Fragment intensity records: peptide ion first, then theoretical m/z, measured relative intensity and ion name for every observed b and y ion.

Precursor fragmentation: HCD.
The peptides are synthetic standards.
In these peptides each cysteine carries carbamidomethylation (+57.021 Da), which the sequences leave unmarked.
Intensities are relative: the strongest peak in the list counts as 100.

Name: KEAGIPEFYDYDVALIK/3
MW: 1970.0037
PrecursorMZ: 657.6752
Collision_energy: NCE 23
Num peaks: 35
147.11 13 y1
258.14 3 b2
260.20 10 y2
298.67 6 b6^2
329.18 2 b3
363.20 6 b7^2
373.28 8 y3
386.20 2 b4
411.24 9 y7^2
436.73 14 b8^2
444.32 12 y4
468.76 4 y8^2
499.29 100 b5
518.26 10 b9^2
543.39 12 y5
550.29 32 y9^2
575.77 5 b10^2
596.34 2 b6
623.82 17 y10^2
714.82 3 b12^2
725.38 80 b7
736.87 59 y12^2
764.35 3 b13^2
793.41 2 y13^2
799.87 5 b14^2
821.48 52 y7
856.41 3 b15^2
872.45 72 b8
912.96 1 b16^2
936.50 89 y8
1035.51 7 b9
1099.57 42 y9
1150.54 10 b10
1246.64 12 y10
1375.68 2 y11

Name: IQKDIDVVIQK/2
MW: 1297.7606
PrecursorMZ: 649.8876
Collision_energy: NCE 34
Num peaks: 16
147.11 38 y1
242.15 70 b2
275.17 52 y2
388.26 53 y3
485.27 18 b4
487.32 37 y4
529.32 35 y9^2
586.39 30 y5
598.36 8 b5
701.42 37 y6
713.38 8 b6
812.45 20 b7
814.50 27 y7
911.52 33 b8
929.53 77 y8
1057.63 100 y9

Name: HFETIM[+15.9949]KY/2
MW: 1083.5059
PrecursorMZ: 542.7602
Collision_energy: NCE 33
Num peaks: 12
182.08 80 y1
285.13 100 b2
310.18 71 y2
414.18 27 b3
457.21 29 y3
515.22 43 b4
628.31 59 b5
671.34 12 y5
775.34 58 b6
800.39 19 y6
903.44 8 b7
947.45 25 y7

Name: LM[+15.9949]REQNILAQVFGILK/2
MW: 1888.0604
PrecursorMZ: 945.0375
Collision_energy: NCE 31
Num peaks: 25
147.11 36 y1
260.20 78 y2
373.28 7 y3
430.30 49 y4
507.77 17 b8^2
543.29 16 b9^2
577.37 60 y5
607.32 100 b10^2
656.86 64 b11^2
676.44 20 y6
730.39 9 b12^2
758.90 61 b13^2
804.50 8 y7
815.44 6 b14^2
875.53 29 y8
888.50 8 y15^2
901.46 23 b7
988.62 21 y9
1014.54 22 b8
1085.58 35 b9
1213.64 30 b10
1312.70 31 b11
1459.77 15 b12
1516.79 21 b13
1629.88 24 b14

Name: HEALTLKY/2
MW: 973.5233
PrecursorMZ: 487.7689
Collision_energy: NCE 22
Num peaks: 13
182.08 16 y1
267.11 22 b2
310.18 26 y2
338.15 4 b3
397.23 16 b7^2
423.26 3 y3
451.23 9 b4
524.31 3 y4
552.28 20 b5
665.36 100 b6
708.43 21 y6
793.46 13 b7
837.47 19 y7

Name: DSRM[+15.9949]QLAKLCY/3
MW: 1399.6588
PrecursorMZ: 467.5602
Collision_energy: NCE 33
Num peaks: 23
180.09 2 b3^2
182.08 100 y1
203.07 10 b2
253.61 12 b4^2
317.63 23 b5^2
342.11 55 y2
359.17 23 b3
374.18 9 b6^2
384.21 2 y6^2
455.20 17 y3
473.74 2 b8^2
506.20 25 b4
530.28 22 b9^2
583.29 23 y4
599.81 9 y9^2
610.30 7 b10^2
634.26 72 b5
643.32 6 y10^2
654.33 91 y5
747.35 7 b6
767.41 8 y6
818.38 23 b7
946.48 3 b8

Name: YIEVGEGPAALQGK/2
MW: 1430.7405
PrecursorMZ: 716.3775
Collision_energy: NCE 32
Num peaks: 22
147.11 2 y1
204.13 21 y2
277.15 90 b2
332.19 25 y3
342.71 3 y7^2
371.22 2 y8^2
406.20 67 b3
445.28 30 y4
464.25 1 y10^2
505.27 5 b4
513.78 1 y11^2
516.31 18 y5
562.29 2 b5
578.30 5 y12^2
587.35 3 y6
684.40 32 y7
741.43 67 y8
870.47 16 y9
927.49 100 y10
1026.56 45 y11
1155.60 45 y12
1268.68 2 y13

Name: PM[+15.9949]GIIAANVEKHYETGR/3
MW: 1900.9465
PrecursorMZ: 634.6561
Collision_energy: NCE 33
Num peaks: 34
175.12 16 y1
232.14 5 y2
245.10 52 b2
302.12 24 b3
333.19 21 y3
381.68 38 y6^2
415.20 26 b4
445.73 12 y7^2
462.23 22 y4
510.25 6 y8^2
528.29 11 b5
559.78 6 y9^2
599.32 11 b6
616.80 15 y10^2
625.29 74 y5
652.32 24 y11^2
670.36 11 b7
687.84 60 y12^2
744.38 73 y13^2
762.35 100 y6
784.40 19 b8
785.39 6 b14^2
800.93 9 y14^2
829.44 59 y15^2
883.47 3 b9
890.45 40 y7
902.95 16 y16^2
1012.51 4 b10
1019.49 46 y8
1118.56 15 y9
1232.60 19 y10
1303.64 21 y11
1374.68 23 y12
1487.76 7 y13

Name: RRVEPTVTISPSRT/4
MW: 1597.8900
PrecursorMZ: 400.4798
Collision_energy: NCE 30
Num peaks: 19
230.63 26 y4^2
271.16 8 b4^2
274.15 10 y5^2
276.17 2 y2
313.85 2 b8^3
319.69 2 b5^2
363.20 17 y3
370.21 28 b6^2
380.56 2 b10^3
381.21 2 y7^2
419.75 41 b7^2
460.25 92 y4
470.27 100 b8^2
526.81 20 b9^2
541.32 2 b4
547.28 51 y5
570.33 3 b10^2
660.37 6 y6
838.49 2 b7